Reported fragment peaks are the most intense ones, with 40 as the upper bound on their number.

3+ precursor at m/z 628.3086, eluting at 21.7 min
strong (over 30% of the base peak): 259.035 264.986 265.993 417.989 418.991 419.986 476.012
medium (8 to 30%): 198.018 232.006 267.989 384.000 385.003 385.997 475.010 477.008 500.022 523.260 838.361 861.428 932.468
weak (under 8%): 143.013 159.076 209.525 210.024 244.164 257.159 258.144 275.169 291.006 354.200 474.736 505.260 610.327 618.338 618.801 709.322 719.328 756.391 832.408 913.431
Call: HSQAVE[Carbamidomethyl]ELADQLEQTK (prob. 35%)
Precursor neutral mass: 1881.904 Da
Annotated peaks:
y4 505.260
b5 523.260
y5 618.338
b6 709.322
b7 838.361
y7 861.428
y8 932.468

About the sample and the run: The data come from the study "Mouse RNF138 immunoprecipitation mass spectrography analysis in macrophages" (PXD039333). The origin of the sample is Mus musculus. Proteins were cut into peptides with trypsin. Which instrument and fragmentation? Q Exactive HF and HCD.